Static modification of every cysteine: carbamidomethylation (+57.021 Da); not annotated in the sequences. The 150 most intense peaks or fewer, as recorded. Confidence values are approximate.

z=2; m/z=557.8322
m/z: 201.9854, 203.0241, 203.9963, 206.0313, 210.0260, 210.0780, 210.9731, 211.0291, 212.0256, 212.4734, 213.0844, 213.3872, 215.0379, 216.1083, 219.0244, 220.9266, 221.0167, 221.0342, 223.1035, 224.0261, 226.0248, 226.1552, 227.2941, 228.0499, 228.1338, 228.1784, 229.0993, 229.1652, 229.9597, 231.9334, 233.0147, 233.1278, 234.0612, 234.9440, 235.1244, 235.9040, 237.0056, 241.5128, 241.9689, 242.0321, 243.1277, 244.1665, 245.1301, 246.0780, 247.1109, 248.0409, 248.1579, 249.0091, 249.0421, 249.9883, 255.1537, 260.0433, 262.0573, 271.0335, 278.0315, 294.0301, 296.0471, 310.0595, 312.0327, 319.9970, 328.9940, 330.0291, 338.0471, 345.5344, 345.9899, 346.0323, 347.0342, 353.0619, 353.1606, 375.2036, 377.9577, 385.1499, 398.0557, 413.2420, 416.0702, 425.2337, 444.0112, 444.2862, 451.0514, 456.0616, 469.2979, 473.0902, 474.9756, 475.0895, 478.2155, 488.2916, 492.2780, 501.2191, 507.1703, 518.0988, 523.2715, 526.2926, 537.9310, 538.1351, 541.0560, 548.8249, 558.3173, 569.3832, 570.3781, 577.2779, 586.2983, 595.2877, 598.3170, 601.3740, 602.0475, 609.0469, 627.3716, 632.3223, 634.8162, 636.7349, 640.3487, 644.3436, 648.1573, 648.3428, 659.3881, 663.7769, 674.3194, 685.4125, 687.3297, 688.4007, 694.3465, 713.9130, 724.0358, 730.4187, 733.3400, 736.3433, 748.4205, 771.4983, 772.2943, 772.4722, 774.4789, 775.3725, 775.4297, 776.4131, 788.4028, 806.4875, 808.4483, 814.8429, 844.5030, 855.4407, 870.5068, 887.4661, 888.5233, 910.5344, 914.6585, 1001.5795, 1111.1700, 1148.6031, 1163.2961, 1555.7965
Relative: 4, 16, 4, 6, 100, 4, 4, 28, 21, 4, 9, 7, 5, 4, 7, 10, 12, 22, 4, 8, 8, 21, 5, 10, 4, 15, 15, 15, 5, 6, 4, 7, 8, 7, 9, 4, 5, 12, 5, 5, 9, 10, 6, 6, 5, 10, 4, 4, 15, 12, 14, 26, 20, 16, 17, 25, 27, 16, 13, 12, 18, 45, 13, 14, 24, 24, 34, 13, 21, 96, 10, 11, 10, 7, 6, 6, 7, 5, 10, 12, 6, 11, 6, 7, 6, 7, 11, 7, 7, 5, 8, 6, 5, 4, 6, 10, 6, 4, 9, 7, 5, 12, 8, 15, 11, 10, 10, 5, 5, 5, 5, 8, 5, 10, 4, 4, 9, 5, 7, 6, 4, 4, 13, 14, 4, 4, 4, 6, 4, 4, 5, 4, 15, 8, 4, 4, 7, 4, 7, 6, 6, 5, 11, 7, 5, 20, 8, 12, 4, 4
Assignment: LGTLELLPMK
Assignment confidence: fairly high, 90%
Monoisotopic mass: 1113.6468 Da
Mass error: +2.8 ppm
Matched intensity: 12%
Backbone bonds with an ion: 5 of 9
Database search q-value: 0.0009
Species: Saccharomyces cerevisiae
Residues the ladder does not order: G2-L4, P8-K10
Peak annotations:
* 244.17 = a3+
* 375.20 = y3+
* 488.29 = y4+
* 492.28 = y9-H2O++
* 548.82 = p-H2O++
* 601.37 = y5+
* 627.37 = b6+
* 730.42 = y6+
* 1001.58 = y9+

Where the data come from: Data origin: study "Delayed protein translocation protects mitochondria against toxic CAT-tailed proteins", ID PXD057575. The sample material stems from Saccharomyces cerevisiae. Experimental condition: material: cells; treatment: GFP-Trap pull-down of NS-mtGFP; medium: SLac-Ura with 0.5% galactose; time: 20 h growth; extract: on-bead tryptic digest. Protease: trypsin. Acquisition instrument: impact II. These are deconvoluted peaks, so an ion of higher charge, the precursor included, can appear at its 1+ m/z.